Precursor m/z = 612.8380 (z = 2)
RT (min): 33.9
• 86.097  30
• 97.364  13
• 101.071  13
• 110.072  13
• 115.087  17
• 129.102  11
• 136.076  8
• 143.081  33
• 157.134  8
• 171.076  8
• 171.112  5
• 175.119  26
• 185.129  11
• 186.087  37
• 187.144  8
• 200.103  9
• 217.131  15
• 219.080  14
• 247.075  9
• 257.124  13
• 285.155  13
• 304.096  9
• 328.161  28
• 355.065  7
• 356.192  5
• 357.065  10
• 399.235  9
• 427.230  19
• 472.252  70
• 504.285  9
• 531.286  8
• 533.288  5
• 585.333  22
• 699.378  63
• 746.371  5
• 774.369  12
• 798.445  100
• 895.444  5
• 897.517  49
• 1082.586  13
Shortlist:
#1 AAGQVVNIPAER 99%
PTMs: none
Molecular formula: C52H89N17O17
Calculated monoisotopic mass: 1223.6622 Da
Precursor mass error: -0.6 ppm
Explained intensity: 76%
Precursor neutral mass: 1223.661 Da
Annotation:
mz,ion
86.097,imm L/I
101.071,imm Q
115.087,a(2)
143.081,b(2)
175.119,y(1)
186.087,internal GQ
200.103,b(3)
257.124,internal AGQ
285.155,internal GQV
328.161,b(4)
356.192,internal AGQV
399.235,a(5)
427.230,b(5)
472.252,y(4)
504.285,y(9)-H2O^2
533.288,y(10)-NH3^2
585.333,y(5)
699.378,y(6)
798.445,y(7)
897.517,y(8)
1082.586,y(10)

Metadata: The material is from Paracoccus denitrificans SD1. The study asks which enzymes let Paracoccus denitrificans grow on the PET monomer ethylene glycol. Label-free whole-cell proteomics compared cells grown on ethylene glycol with cells grown on glyoxylate, and also profiled laboratory-evolved strains grown on ethylene glycol. Sample conditions: material: cells. Digested with trypsin. The mass spectrometer used was Orbitrap Exploris 480, with HCD as the fragmentation method.